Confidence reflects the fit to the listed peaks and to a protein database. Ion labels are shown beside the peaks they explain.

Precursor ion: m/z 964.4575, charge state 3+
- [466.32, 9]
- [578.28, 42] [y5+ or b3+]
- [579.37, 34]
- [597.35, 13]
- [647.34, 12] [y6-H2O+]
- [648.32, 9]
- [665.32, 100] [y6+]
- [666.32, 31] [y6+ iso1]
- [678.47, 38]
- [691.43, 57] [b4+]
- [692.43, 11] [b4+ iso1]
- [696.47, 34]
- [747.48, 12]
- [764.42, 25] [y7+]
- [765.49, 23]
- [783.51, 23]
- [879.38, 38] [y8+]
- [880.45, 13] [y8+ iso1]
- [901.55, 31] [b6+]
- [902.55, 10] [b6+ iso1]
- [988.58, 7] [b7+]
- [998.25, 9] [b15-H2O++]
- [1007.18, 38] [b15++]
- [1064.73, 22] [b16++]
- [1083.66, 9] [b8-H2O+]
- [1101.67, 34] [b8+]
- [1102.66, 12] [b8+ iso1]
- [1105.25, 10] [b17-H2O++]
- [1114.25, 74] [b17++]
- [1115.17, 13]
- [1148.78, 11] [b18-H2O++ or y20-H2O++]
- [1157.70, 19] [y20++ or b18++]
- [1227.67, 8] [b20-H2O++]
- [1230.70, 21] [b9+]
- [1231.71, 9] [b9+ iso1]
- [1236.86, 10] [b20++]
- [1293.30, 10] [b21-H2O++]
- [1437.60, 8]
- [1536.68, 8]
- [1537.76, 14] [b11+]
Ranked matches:
#1 [TMTpro]-ASDLPLSIEC[Carbamidomethyl]FM[Oxidation]NDVDVSGTMNR, probability 0.90
Modified residues: a TMTpro tag on the N-terminus, carbamidomethylation on C10 and oxidation on M12
Molecular formula: C114[13C]7H196N30[15N]2O43S3
Precursor mass error: +1.2 ppm
Intensity explained: 75%
Cleavages seen: 10 of 22
Protein: Heat shock 70 kDa protein 4 (HSPA4, P34932)
Location: 281-303
Termini: one end was not made by the enzyme
Stretches of unproven order: A1-L4, P5-L6, C10-F11, M12-V15, S18-T20, M21-R23

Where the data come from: This sample is of Homo sapiens origin. Conditions of this sample: material: retina (macular punch inferior to fovea); mixed in multiplex: post-mortem interval 12 h and 18 h, 7 donors; fraction: high pH fraction 23% acetonitrile. For digestion, trypsin was used. Spectra were recorded on Orbitrap Eclipse using CID fragmentation. The fragment scans are low resolution (about ±0.5 m/z).